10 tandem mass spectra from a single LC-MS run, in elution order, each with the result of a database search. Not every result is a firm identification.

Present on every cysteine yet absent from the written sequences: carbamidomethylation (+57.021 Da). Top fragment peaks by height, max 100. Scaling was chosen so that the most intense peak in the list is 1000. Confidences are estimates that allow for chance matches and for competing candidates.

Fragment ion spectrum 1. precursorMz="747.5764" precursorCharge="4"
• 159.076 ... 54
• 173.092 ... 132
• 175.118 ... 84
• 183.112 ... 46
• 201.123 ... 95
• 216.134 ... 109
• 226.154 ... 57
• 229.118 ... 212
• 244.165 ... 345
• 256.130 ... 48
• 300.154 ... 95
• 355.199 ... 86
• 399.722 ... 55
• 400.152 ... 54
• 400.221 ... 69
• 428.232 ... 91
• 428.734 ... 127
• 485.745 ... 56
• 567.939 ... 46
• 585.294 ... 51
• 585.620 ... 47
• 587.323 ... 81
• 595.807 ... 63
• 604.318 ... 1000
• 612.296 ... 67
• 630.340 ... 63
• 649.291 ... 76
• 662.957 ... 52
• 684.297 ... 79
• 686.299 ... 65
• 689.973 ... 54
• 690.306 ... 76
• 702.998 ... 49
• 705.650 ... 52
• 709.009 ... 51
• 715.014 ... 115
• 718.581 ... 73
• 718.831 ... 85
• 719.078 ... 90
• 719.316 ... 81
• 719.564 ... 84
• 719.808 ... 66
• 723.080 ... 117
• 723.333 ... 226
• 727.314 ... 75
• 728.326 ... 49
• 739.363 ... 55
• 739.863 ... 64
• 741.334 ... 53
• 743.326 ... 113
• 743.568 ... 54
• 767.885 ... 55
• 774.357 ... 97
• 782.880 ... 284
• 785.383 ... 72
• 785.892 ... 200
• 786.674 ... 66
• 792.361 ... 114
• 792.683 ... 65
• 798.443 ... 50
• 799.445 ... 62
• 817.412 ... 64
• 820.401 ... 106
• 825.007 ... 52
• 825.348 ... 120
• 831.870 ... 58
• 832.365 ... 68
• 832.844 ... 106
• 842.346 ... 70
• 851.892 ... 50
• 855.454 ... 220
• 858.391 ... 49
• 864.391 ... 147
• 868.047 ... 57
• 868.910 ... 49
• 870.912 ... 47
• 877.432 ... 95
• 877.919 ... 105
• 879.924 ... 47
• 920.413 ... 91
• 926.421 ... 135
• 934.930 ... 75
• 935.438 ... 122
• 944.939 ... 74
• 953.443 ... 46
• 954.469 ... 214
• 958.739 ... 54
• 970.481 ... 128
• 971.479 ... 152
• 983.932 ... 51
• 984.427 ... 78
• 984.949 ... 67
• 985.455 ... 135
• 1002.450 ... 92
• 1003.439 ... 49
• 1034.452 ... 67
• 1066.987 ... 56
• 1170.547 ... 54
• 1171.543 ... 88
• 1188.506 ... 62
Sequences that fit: {"IDASKNEEDEGHSNSS(ph)PRHTEAAAAQR": 0.90, "IDASKNEEDEGHSNS(ph)SPRHTEAAAAQR": 0.05}
Theoretical neutral mass: 2986.2802 Da; Cleavages seen: 12 of 26; Protein match: Heterogeneous nuclear ribonucleoprotein D0 (Hnrnpd, Q60668)
Ions assigned (top candidate): 175.118 is y1, 587.323 is y6, 817.412 is y8, 954.469 is y9, 604.318 is y11 2+, 831.870 is y15 2+, 825.007 is y22 3+, 920.413 is y25 3+, 958.739 is y26 3+, 229.118 is b2, 300.154 is b3, 1002.450 is b9, 1188.506 is b11, 428.232 is y4-NH3, 595.807 is y11-NH3 2+, 739.363 is y14-H3PO4 2+, 782.880 is y15-H3PO4 2+, 879.924 is y17-H3PO4 2+, 612.296 is b6-NH3, 741.334 is b7-NH3, 984.427 is b9-H2O, 201.123 is a2, 723.080 is prec-H3PO4 4+, 743.326 is prec-NH3 4+, 723.333 is prec-H3PO4 4+ isotope, 739.863 is y14-H3PO4 2+ isotope, 825.348 is y22 3+ isotope, 832.365 is y15 2+ isotope

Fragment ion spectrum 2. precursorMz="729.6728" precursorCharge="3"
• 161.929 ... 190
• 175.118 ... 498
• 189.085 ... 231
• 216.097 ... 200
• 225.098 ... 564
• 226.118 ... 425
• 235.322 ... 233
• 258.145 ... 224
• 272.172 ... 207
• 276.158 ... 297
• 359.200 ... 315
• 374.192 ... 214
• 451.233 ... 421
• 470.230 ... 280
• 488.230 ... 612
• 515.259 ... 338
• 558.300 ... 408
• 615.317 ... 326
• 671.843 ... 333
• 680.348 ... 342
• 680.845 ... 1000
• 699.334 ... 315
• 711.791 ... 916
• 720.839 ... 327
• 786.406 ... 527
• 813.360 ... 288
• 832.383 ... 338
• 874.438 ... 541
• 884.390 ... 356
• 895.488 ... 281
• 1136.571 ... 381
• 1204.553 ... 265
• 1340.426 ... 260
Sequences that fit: {"RQSSVTSQSQDVASLSS(ph)PSR": 0.65, "RQSSVTSQSQDVASLS(ph)SPSR": 0.25}
Protein match: Calcium-transporting ATPase (Atp2b2, S4R1C4)
Ions assigned (top candidate): 175.118 is y1, 359.200 is y3, 813.360 is y7, 884.390 is y8, 558.300 is b5, 874.438 is b8, 1204.553 is b11, 515.259 is y5-H3PO4, 786.406 is y8-H3PO4, 258.145 is int VAS

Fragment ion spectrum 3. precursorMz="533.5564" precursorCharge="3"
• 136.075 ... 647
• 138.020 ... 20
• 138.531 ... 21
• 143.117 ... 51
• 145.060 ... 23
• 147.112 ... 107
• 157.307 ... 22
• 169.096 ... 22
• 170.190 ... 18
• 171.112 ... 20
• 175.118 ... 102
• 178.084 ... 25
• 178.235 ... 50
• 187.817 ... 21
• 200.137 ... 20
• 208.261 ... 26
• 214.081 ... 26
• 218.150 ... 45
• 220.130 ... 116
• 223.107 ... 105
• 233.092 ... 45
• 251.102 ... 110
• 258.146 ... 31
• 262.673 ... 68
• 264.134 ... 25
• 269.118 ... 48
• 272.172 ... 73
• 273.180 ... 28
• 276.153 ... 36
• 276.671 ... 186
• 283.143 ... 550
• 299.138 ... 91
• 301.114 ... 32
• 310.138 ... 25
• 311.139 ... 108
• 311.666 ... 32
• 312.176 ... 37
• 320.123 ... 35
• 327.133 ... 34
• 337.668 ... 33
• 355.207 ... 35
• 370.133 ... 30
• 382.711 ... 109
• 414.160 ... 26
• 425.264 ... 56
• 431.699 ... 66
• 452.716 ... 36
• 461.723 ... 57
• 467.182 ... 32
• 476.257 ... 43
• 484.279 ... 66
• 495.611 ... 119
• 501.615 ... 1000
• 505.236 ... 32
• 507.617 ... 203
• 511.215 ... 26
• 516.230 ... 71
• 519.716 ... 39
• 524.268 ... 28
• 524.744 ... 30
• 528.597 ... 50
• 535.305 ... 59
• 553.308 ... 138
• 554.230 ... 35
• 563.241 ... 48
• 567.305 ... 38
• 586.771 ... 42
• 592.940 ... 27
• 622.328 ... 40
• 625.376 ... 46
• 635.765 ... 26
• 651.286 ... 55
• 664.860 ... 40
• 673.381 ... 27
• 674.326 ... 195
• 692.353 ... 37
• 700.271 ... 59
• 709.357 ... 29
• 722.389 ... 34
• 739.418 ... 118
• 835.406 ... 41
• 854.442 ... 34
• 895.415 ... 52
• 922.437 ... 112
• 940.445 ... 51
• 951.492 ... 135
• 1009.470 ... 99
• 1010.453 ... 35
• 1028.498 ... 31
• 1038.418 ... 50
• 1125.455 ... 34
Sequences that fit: {"FYYSSGSSS(ph)PTHAK": 0.95}
Theoretical neutral mass: 1597.6450 Da; Cleavages seen: 7 of 13; Protein match: Claudin-11 (Cldn11, Q60771)
Ions assigned: 147.112 is y1, 218.150 is y2, 355.207 is y3, 553.308 is y5, 1038.418 is y10, 519.716 is y10 2+, 1125.455 is y11, 311.139 is b2, 200.137 is y2-H2O, 622.328 is y6-H3PO4, 311.666 is y6-H3PO4 2+, 709.357 is y7-H3PO4, 940.445 is y10-H3PO4, 554.230 is y11-H2O 2+, 635.765 is y12-H2O 2+, 283.143 is a2, 136.075 is imm(Y)

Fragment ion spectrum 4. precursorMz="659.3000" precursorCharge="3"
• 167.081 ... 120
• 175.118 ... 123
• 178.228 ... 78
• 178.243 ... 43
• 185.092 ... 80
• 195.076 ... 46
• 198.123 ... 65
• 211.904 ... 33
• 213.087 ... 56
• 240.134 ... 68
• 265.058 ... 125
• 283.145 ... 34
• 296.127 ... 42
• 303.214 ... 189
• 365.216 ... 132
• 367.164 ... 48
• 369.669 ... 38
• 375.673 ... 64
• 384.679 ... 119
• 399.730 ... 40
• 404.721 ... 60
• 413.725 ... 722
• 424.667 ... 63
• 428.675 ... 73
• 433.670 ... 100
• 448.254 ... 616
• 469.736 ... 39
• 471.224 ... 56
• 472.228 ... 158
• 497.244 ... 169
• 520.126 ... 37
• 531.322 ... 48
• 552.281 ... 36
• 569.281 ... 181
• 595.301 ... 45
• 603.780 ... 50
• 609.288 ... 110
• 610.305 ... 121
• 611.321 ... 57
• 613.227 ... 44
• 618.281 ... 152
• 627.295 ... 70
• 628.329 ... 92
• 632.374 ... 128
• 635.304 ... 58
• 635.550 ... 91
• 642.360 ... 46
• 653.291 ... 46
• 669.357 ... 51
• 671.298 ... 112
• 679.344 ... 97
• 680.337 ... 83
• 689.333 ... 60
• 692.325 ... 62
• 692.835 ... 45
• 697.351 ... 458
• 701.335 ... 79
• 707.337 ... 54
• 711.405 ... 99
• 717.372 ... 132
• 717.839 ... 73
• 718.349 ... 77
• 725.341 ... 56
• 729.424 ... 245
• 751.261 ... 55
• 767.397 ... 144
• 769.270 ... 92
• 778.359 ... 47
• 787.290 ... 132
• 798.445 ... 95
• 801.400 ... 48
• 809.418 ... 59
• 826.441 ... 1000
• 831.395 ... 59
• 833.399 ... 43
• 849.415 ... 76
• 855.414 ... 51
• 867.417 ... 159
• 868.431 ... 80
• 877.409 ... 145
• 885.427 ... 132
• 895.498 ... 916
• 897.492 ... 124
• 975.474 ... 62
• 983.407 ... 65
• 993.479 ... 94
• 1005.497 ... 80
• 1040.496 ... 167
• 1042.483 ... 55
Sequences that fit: {"T(ph)SSKESSPVPS(ph)PTLDRK": 0.35, "TS(ph)SKESSPVPS(ph)PTLDRK": 0.25, "TSS(ph)KESSPVPS(ph)PTLDRK": 0.25, "TSSKESS(ph)PVPS(ph)PTLDRK": 0.10}
Protein match: Spectrin beta chain, non-erythrocytic 1 (Sptbn1, Q62261)
Ions assigned (top candidate): 303.214 is y2, 531.322 is y4, 632.374 is y5, 729.424 is y6, 365.216 is y6 2+, 993.479 is y8, 497.244 is y8 2+, 595.301 is y10 2+, 613.227 is b5, 787.290 is b7, 983.407 is b9, 711.405 is y6-H2O, 798.445 is y7-H3PO4, 399.730 is y7-H3PO4 2+, 895.498 is y8-H3PO4, 975.474 is y8-H2O, 448.254 is y8-H3PO4 2+, 769.270 is b7-H2O, 433.670 is b8-H2O 2+, 885.427 is b9-H3PO4, 653.291 is prec-H2O 3+

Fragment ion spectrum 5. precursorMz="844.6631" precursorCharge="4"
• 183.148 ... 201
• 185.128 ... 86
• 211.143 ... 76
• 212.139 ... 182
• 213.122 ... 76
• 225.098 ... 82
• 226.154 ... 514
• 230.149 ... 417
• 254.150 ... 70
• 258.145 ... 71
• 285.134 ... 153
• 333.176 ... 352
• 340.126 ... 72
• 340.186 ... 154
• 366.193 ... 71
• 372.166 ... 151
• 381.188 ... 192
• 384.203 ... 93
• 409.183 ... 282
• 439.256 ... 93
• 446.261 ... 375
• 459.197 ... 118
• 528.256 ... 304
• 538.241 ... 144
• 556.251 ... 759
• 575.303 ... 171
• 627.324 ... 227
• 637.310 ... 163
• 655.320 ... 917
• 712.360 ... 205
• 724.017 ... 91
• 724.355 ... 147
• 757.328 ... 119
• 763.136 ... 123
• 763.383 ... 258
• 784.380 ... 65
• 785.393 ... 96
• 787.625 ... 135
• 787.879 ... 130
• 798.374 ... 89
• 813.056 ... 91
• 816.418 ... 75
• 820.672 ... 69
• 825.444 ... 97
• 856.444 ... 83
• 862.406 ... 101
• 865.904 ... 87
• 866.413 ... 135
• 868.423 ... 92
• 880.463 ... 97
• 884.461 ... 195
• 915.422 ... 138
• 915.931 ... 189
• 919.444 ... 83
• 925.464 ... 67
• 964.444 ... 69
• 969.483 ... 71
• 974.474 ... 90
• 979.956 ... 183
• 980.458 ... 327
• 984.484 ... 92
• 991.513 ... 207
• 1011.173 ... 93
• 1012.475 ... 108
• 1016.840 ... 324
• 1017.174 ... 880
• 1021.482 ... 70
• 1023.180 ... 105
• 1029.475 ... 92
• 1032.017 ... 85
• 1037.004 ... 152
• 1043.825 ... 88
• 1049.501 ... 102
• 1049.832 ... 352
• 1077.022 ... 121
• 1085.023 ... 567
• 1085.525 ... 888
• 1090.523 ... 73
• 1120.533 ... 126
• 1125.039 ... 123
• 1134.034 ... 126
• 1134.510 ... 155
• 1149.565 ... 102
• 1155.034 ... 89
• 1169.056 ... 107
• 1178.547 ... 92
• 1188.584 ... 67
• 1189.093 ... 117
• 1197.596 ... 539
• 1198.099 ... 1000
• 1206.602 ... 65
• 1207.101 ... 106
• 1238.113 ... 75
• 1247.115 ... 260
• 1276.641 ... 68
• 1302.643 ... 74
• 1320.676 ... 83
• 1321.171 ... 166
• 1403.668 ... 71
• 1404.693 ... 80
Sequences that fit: {"TKPSSHFVPKPIEVCMYREPS(ph)LHEIGEK": 0.99}
Theoretical neutral mass: 3374.6193 Da; Cleavages seen: 8 of 27; Protein match: Fibroblast growth factor 12 (Fgf12, P61329)
Ions assigned: 333.176 is y3, 446.261 is y4, 575.303 is y5, 712.360 is y6, 825.444 is y7, 1049.501 is y26 3+, 230.149 is b2, 785.393 is b7, 884.461 is b8, 258.145 is y2-H2O, 991.513 is y9-H3PO4, 865.904 is y14-H3PO4 2+, 979.956 is y16-H3PO4 2+, 1085.023 is y18-H3PO4 2+, 1197.596 is y20-H3PO4 2+, 1320.676 is y22-H3PO4 2+, 212.139 is b2-H2O, 213.122 is b2-NH3, 340.186 is int PIE, 372.166 is int SHF, 384.203 is int HFV, 409.183 is int PSSH, 439.256 is int PIEV, 459.197 is int SSHF, 556.251 is int PSSHF, 655.320 is int PSSHFV, 757.328 is int PS(ph)LHEI, 866.413 is y14-H3PO4 2+ isotope, 980.458 is y16-H3PO4 2+ isotope, 1049.832 is y26 3+ isotope, 1085.525 is y18-H3PO4 2+ isotope, 1198.099 is y20-H3PO4 2+ isotope, 1321.171 is y22-H3PO4 2+ isotope

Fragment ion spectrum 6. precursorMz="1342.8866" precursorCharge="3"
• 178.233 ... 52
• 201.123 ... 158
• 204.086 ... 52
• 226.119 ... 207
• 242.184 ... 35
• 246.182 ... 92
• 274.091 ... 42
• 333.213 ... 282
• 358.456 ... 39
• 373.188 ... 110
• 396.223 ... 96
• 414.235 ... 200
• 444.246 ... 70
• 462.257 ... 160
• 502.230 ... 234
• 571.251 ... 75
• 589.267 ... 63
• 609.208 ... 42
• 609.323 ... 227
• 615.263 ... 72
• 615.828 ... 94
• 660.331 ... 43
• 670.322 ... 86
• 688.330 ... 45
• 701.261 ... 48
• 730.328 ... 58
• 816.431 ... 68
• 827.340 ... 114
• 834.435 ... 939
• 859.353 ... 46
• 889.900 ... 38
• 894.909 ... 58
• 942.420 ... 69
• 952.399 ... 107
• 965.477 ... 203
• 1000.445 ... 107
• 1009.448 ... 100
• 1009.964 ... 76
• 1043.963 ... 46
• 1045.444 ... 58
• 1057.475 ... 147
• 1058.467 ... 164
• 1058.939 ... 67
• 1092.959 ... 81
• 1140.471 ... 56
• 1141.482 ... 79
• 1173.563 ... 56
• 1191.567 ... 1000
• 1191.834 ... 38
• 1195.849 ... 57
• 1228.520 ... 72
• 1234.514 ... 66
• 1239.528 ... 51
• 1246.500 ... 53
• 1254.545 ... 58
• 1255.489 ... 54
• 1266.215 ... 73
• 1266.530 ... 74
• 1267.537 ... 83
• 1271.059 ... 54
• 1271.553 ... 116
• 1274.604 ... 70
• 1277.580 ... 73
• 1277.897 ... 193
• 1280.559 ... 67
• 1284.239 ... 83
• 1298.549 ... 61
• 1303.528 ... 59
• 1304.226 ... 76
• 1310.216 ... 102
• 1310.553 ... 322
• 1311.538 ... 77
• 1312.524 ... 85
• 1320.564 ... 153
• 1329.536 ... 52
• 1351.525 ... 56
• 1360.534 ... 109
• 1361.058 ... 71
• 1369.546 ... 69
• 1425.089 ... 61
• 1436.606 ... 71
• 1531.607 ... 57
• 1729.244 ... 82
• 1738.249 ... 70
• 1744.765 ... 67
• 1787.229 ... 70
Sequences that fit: {"DLKGPSSQEDESGGLEDS(ph)PDRGACST(ph)PEMPQFESVK": 0.75, "DLKGPSSQEDESGGLEDS(ph)PDRGACS(ph)TPEMPQFESVK": 0.10}
Protein match: Band 4.1-like protein 1 (Epb41l1, Q9Z2H5)
Ions assigned (top candidate): 246.182 is y2, 333.213 is y3, 462.257 is y4, 609.323 is y5, 834.435 is y7, 965.477 is y8, 1191.567 is y10, 952.399 is y16 2+, 414.235 is b4, 1057.475 is b10, 1744.765 is b17, 1140.471 is b21 2+, 444.246 is y4-H2O, 816.431 is y7-H2O, 1173.563 is y10-H2O, 1274.604 is y11-H3PO4, 1009.448 is y18-H3PO4 2+, 1092.959 is y19-H3PO4 2+, 1436.606 is y26-H3PO4 2+, 396.223 is b4-H2O, 1369.546 is b26-H3PO4 2+, 201.123 is a2, 1310.216 is prec-H3PO4 3+, 226.119 is int PQ, 242.184 is int LK, 373.188 is int PQF, 502.230 is int PQFE, 688.330 is int PQFESV, 730.328 is int PEMPQF, 1310.553 is prec-H3PO4 3+ isotope

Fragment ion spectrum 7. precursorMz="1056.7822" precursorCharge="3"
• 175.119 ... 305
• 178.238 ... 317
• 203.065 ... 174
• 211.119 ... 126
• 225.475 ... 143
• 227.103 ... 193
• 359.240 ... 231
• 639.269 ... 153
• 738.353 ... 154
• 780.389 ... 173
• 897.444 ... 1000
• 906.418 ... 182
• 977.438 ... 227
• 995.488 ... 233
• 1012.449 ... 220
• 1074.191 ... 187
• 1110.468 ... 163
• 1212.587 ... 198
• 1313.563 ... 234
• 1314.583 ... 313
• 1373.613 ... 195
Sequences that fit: {"SDDSKSS(ph)S(ph)PEPVTHLKWDDPYYDIAR": 0.10, "SDDSKS(ph)SS(ph)PEPVTHLKWDDPYYDIAR": 0.10, "SDDS(ph)KSSS(ph)PEPVTHLKWDDPYYDIAR": 0.10, "SDDSKSSS(ph)PEPVT(ph)HLKWDDPYYDIAR": 0.10}
Ions assigned (top candidate): 175.119 is y1, 359.240 is y3, 897.444 is y7, 1313.563 is y10, 203.065 is b2, 1110.468 is y9-NH3, 1373.613 is y22-H2O 2+, 227.103 is int PE

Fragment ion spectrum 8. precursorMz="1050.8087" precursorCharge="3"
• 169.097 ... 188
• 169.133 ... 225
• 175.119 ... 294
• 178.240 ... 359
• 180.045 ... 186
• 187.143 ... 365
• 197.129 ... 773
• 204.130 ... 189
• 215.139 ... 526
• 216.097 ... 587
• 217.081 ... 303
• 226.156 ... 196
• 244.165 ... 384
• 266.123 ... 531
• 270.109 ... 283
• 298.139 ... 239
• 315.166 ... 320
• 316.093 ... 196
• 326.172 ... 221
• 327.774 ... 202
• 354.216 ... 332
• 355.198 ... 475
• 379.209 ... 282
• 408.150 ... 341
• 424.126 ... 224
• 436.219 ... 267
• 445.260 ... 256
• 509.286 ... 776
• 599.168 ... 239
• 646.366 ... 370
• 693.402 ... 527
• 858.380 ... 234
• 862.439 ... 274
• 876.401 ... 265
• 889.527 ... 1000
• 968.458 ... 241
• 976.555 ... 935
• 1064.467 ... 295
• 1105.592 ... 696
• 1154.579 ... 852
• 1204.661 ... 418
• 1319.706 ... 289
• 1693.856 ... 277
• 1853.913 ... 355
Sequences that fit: {"LTESMTNVLEGDS(ph)MDQDVESPVAIHQPK": 0.80, "LTESMT(ph)NVLEGDSMDQDVESPVAIHQPK": 0.05}
Protein match: G protein-activated inward rectifier potassium channel 2 (Kcnj6, P48542)
Ions assigned (top candidate): 244.165 is y2, 509.286 is y4, 693.402 is y6, 889.527 is y8, 445.260 is y8 2+, 976.555 is y9, 1105.592 is y10, 1204.661 is y11, 1319.706 is y12, 215.139 is b2, 876.401 is b8, 226.156 is y2-H2O, 355.198 is y3-NH3, 197.129 is b2-H2O, 326.172 is b3-H2O, 187.143 is a2, 216.097 is int TN, 217.081 is int ES, 266.123 is int HQ, 315.166 is int TNV, 379.209 is int IHQ, 646.366 is int PVAIHQ

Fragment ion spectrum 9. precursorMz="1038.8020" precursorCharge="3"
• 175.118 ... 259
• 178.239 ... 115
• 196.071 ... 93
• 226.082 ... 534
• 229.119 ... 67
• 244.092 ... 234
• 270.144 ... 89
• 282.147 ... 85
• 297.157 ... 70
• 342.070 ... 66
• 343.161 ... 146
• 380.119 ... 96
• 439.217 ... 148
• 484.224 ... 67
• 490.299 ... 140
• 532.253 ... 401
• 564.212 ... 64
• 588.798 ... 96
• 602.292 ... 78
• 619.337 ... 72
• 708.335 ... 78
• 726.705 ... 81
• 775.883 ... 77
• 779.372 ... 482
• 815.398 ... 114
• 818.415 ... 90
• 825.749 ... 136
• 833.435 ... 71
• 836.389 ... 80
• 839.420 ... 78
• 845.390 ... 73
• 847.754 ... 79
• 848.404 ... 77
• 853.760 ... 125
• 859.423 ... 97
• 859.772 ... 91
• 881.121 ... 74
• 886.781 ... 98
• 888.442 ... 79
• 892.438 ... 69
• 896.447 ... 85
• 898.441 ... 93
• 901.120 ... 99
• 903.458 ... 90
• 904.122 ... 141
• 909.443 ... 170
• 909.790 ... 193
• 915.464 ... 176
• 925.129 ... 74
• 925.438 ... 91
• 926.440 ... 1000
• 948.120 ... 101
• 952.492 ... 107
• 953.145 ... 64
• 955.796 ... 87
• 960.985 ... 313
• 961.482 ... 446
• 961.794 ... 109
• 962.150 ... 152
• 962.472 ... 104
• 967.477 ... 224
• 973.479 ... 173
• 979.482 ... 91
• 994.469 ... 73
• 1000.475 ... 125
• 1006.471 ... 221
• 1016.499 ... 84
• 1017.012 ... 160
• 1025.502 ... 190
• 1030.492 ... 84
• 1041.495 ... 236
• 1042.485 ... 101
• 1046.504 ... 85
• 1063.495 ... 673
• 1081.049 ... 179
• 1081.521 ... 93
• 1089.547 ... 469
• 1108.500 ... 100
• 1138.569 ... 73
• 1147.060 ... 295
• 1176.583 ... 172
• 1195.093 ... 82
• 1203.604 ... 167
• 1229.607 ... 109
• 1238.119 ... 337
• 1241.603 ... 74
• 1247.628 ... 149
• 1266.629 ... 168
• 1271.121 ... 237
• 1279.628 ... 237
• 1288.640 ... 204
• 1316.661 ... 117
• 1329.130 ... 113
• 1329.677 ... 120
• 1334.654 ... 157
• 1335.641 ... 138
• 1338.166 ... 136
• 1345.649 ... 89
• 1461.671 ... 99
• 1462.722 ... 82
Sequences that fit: {"SSS(ph)VTS(ph)IDKESRETISALHFCETLTR": 0.30, "SS(ph)SVTS(ph)IDKESRETISALHFCETLTR": 0.30, "S(ph)SSVTS(ph)IDKESRETISALHFCETLTR": 0.30}
Protein match: Syntaxin-binding protein 5 (Stxbp5, Q8K400)
Ions assigned (top candidate): 175.118 is y1, 490.299 is y4, 619.337 is y5, 779.372 is y6, 926.440 is y7, 1063.495 is y8, 532.253 is y8 2+, 1176.583 is y9, 588.798 is y9 2+, 1247.628 is y10, 1334.654 is y11, 839.420 is y14 2+, 960.985 is y16 2+, 1025.502 is y17 2+, 1089.547 is y18 2+, 1147.060 is y19 2+, 1203.604 is y20 2+, 342.070 is b3, 1229.607 is y10-H2O, 1316.661 is y11-H2O, 1016.499 is y17-H2O 2+, 1081.049 is y18-NH3 2+, 1138.569 is y19-NH3 2+, 1195.093 is y20-NH3 2+, 1238.119 is y21-H3PO4 2+, 1288.640 is y22-H3PO4 2+, 1329.130 is y22-NH3 2+, 1338.166 is y23-H3PO4 2+, 1461.671 is y24-H2O 2+, 244.092 is b3-H3PO4, 343.161 is b4-H3PO4, 229.119 is int ID, 961.482 is y16 2+ isotope

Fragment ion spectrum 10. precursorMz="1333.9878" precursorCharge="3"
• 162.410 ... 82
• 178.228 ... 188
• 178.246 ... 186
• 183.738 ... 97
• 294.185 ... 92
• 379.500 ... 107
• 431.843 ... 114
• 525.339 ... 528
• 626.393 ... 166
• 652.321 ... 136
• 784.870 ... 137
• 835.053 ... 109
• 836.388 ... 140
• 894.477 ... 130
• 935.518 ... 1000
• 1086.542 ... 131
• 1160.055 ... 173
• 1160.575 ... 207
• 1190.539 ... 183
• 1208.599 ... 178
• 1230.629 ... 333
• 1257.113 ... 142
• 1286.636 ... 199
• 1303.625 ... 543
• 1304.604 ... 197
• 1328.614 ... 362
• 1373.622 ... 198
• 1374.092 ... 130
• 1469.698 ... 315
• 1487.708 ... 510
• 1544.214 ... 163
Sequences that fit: {"IPQEPRPSPEGDPSPPPPPTPMSALVPDT(ph)PPDTPPALK": 0.60}
Ions assigned: 525.339 is y5, 626.393 is y6, 935.518 is y9, 1328.614 is y12, 1160.055 is y22 2+, 1208.599 is y23 2+, 1257.113 is y24 2+, 1303.625 is b12, 652.321 is b12 2+, 1487.708 is b14, 1230.629 is y12-H3PO4, 1469.698 is b14-H2O

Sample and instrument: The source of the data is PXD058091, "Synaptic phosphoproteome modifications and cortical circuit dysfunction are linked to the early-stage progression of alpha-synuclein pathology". Species: Mus musculus. Experimental condition: strain: C57; material: sensorimotor cortex homogenate; treatment: alpha-synuclein preformed fibrils; time: 3 months post-injection; extract: phosphopeptide enrichment (PolyMAC). Proteins were proteolysed with trypsin. The fragmentation method was HCD, and the measurements were made on Orbitrap Fusion Lumos.